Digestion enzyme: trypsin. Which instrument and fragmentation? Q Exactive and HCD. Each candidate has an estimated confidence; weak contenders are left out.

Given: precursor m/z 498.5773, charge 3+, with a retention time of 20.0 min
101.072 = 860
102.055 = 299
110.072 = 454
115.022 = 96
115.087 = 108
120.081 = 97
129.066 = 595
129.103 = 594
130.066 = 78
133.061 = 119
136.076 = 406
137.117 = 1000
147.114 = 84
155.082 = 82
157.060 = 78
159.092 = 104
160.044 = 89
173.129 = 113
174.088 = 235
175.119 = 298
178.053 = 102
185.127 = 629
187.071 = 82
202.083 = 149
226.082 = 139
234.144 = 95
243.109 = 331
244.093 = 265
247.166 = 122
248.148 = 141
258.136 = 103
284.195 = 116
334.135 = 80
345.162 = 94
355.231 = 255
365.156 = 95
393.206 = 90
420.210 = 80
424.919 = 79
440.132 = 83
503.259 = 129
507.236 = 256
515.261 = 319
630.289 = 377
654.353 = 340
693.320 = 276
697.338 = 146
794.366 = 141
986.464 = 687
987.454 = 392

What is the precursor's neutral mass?
Take the m/z, subtract 1.00728, multiply what remains by 3, and you get 1492.710 Da.

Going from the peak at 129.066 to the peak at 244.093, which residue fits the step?
That is a gap of 115.027, so it matches aspartate (D) (residue mass 115.027).

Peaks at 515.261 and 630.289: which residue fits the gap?
For a gap of 115.028, the match is aspartate (D), with residue mass 115.027.

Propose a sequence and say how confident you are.
GADQK[+8.0142]PTSADC[+57.0215]AVR[+10.0083], confident, 99%

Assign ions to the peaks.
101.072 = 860 a2
102.055 = 299 none
110.072 = 454 none
115.022 = 96 none
115.087 = 108 none
120.081 = 97 none
129.066 = 595 b2
129.103 = 594 none
130.066 = 78 none
133.061 = 119 none
136.076 = 406 none
137.117 = 1000 none
147.114 = 84 none
155.082 = 82 none
157.060 = 78 none
159.092 = 104 none
160.044 = 89 none
173.129 = 113 none
174.088 = 235 none
175.119 = 298 none
178.053 = 102 none
185.127 = 629 y1
187.071 = 82 none
202.083 = 149 none
226.082 = 139 b3-H2O
234.144 = 95 none
243.109 = 331 none
244.093 = 265 b3
247.166 = 122 none
248.148 = 141 none
258.136 = 103 y4++
284.195 = 116 y2
334.135 = 80 none
345.162 = 94 none
355.231 = 255 y3
365.156 = 95 none
393.206 = 90 none
420.210 = 80 none
424.919 = 79 none
440.132 = 83 none
503.259 = 129 none
507.236 = 256 none
515.261 = 319 y4
630.289 = 377 y5
654.353 = 340 none
693.320 = 276 none
697.338 = 146 none
794.366 = 141 none
986.464 = 687 y9
987.454 = 392 none

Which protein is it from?
SURP and G-patch domain-containing protein 2 (SUGP2, Q8IX01, Homo sapiens), residues 646 to 659.

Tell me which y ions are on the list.
y1, y2, y3, y4, y5 and y9.